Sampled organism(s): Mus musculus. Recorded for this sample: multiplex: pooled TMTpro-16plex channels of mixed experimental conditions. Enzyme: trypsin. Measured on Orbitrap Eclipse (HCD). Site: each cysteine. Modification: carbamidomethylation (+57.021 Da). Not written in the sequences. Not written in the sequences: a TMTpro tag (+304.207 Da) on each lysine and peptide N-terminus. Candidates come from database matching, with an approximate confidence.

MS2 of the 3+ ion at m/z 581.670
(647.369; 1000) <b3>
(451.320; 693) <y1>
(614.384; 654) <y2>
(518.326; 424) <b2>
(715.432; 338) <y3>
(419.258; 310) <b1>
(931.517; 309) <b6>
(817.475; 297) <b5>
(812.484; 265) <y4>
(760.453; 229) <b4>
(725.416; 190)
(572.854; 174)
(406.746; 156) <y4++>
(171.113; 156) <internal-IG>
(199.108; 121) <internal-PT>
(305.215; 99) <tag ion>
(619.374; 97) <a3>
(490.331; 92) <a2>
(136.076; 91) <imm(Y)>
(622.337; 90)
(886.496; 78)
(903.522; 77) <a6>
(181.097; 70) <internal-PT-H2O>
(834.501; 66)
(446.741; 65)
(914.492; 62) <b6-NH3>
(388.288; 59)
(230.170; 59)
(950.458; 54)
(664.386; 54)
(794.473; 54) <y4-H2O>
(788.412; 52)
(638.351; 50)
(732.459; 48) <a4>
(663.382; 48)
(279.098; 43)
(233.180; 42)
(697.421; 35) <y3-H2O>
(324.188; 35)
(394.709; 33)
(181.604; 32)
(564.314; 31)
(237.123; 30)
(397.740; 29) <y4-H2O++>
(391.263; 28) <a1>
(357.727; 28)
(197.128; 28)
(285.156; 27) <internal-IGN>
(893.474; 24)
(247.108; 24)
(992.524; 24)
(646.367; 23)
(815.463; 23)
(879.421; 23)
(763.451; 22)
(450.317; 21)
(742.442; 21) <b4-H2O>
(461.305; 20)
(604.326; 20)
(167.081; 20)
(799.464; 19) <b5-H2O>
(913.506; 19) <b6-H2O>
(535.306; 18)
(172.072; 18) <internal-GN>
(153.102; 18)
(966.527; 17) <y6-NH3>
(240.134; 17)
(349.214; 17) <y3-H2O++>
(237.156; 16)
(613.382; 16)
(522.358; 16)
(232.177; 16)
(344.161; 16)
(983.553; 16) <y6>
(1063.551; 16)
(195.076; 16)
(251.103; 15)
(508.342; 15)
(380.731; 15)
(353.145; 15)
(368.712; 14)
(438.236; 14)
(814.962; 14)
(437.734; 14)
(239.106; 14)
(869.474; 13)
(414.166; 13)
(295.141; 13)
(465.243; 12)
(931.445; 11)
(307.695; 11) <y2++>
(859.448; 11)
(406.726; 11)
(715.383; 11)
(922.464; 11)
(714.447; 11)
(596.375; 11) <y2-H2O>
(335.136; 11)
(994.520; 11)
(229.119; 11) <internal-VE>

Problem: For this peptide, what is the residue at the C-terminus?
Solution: K, that is, lysine.

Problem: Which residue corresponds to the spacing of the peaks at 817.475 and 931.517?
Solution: Observed difference: 114.042. Matching residue: asparagine (N). Residue mass: 114.043.

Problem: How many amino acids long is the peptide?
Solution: It contains 10 residues.

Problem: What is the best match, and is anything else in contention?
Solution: {"NVEIGNPTYK": "confident, 99%"}

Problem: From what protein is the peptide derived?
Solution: Prolow-density lipoprotein receptor-related protein 1 (Lrp1, Q91ZX7), residues 4466 to 4475.

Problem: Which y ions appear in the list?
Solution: y1, y2, y3, y4 and y6.